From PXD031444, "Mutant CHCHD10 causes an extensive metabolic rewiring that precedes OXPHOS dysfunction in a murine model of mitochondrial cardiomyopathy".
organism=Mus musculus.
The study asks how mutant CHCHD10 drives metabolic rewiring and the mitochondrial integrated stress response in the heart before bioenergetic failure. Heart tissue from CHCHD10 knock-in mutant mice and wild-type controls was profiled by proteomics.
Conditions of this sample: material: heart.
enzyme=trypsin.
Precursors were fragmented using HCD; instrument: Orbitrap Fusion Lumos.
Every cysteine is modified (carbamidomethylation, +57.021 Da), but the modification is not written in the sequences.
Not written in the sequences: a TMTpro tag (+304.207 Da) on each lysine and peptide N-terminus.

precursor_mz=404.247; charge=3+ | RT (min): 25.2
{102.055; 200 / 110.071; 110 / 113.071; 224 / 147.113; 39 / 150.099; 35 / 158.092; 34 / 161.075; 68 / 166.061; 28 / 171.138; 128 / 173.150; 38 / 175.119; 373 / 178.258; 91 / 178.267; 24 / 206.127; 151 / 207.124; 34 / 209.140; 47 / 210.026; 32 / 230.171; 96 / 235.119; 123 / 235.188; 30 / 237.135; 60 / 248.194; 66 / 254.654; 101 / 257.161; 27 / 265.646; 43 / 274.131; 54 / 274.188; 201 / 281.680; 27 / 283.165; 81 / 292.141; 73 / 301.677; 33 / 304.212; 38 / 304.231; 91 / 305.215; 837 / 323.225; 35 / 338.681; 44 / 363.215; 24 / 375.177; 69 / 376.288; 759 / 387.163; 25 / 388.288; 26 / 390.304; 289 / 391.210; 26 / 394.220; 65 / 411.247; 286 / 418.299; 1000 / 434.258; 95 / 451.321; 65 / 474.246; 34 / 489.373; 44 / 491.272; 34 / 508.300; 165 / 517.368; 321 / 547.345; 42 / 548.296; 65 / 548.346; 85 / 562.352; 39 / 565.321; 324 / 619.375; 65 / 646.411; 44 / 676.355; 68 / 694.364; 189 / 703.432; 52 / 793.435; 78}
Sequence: LVEGPHVR [very high]
Bond coverage: 7 of 7; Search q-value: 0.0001; Organism: Mus musculus; Observed mass: 1209.719 Da; Order not fixed by the main ion series: none
Peak identities:
{102.055; 200 imm(E) / 110.071; 110 imm(H) / 113.071; 224 unassigned / 147.113; 39 unassigned / 150.099; 35 unassigned / 158.092; 34 y1-NH3 / 161.075; 68 unassigned / 166.061; 28 unassigned / 171.138; 128 unassigned / 173.150; 38 unassigned / 175.119; 373 y1 / 178.258; 91 unassigned / 178.267; 24 unassigned / 206.127; 151 y3(2+) / 207.124; 34 int PH-CO / 209.140; 47 int HV-CO / 210.026; 32 unassigned / 230.171; 96 unassigned / 235.119; 123 int PH / 235.188; 30 unassigned / 237.135; 60 int HV / 248.194; 66 unassigned / 254.654; 101 y4(2+) / 257.161; 27 y2-NH3 / 265.646; 43 unassigned / 274.131; 54 unassigned / 274.188; 201 y2 / 281.680; 27 unassigned / 283.165; 81 y5(2+) / 292.141; 73 int GPH / 301.677; 33 unassigned / 304.212; 38 unassigned / 304.231; 91 unassigned / 305.215; 837 whole tag / 323.225; 35 unassigned / 338.681; 44 y6-H2O(2+) / 363.215; 24 unassigned / 375.177; 69 unassigned / 376.288; 759 unassigned / 387.163; 25 unassigned / 388.288; 26 unassigned / 390.304; 289 a1 / 391.210; 26 int GPHV / 394.220; 65 y3-NH3 / 411.247; 286 y3 / 418.299; 1000 b1 / 434.258; 95 unassigned / 451.321; 65 unassigned / 474.246; 34 unassigned / 489.373; 44 a2 / 491.272; 34 y4-NH3 / 508.300; 165 y4 / 517.368; 321 b2 / 547.345; 42 unassigned / 548.296; 65 y5-NH3 / 548.346; 85 unassigned / 562.352; 39 unassigned / 565.321; 324 y5 / 619.375; 65 unassigned / 646.411; 44 b3 / 676.355; 68 y6-H2O / 694.364; 189 y6 / 703.432; 52 b4 / 793.435; 78 y7}